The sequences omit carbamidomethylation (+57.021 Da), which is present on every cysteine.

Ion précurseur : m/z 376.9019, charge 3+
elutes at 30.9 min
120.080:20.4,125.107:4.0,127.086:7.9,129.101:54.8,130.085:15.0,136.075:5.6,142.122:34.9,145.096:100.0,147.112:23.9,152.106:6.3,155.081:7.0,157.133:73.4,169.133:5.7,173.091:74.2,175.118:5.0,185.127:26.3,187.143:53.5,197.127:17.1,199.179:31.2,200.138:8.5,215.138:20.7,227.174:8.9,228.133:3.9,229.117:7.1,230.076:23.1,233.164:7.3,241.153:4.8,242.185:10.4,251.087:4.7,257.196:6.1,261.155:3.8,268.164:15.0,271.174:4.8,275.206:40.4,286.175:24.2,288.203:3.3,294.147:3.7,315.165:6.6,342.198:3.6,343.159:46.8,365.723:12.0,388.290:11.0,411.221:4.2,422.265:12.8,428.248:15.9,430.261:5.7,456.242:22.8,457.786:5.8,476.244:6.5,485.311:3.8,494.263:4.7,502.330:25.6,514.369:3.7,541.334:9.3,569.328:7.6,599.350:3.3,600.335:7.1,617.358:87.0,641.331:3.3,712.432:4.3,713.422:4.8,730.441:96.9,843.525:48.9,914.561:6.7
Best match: ITALIDNIKK
P(correct): 99%
Calculated monoisotopic mass: 1127.6914 Da
Matched intensity: 84%
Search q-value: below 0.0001
Neutral mass: 1127.684 Da
Labelled peaks:
120.080:20.4 = ?,125.107:4.0 = ?,127.086:7.9 = ?,129.101:54.8 = y1-H2O,130.085:15.0 = y1-NH3,136.075:5.6 = ?,142.122:34.9 = ?,145.096:100.0 = internal TA-CO,147.112:23.9 = y1,152.106:6.3 = ?,155.081:7.0 = internal TA-H2O,157.133:73.4 = internal AL-CO,169.133:5.7 = ?,173.091:74.2 = internal TA,175.118:5.0 = ?,185.127:26.3 = internal AL,187.143:53.5 = a2,197.127:17.1 = b2-H2O,199.179:31.2 = internal LI-CO,200.138:8.5 = internal NI-CO,215.138:20.7 = b2,227.174:8.9 = internal LI,228.133:3.9 = internal NI,229.117:7.1 = internal ID,230.076:23.1 = internal DN,233.164:7.3 = ?,241.153:4.8 = ?,242.185:10.4 = internal IK,251.087:4.7 = ?,257.196:6.1 = y2-H2O,261.155:3.8 = ?,268.164:15.0 = b3-H2O,271.174:4.8 = ?,275.206:40.4 = y2,286.175:24.2 = b3,288.203:3.3 = ?,294.147:3.7 = ?,315.165:6.6 = ?,342.198:3.6 = internal LID,343.159:46.8 = internal IDN,365.723:12.0 = y6++,388.290:11.0 = y3,411.221:4.2 = ?,422.265:12.8 = y7++,428.248:15.9 = ?,430.261:5.7 = ?,456.242:22.8 = internal LIDN,457.786:5.8 = y8++,476.244:6.5 = ?,485.311:3.8 = y4-NH3,494.263:4.7 = ?,502.330:25.6 = y4,514.369:3.7 = ?,541.334:9.3 = ?,569.328:7.6 = ?,599.350:3.3 = y5-H2O,600.335:7.1 = y5-NH3,617.358:87.0 = y5,641.331:3.3 = ?,712.432:4.3 = y6-H2O,713.422:4.8 = ?,730.441:96.9 = y6,843.525:48.9 = y7,914.561:6.7 = y8

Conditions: Digested with trypsin. Fragmentation was carried out by HCD, with Orbitrap Exploris 480 as the instrument.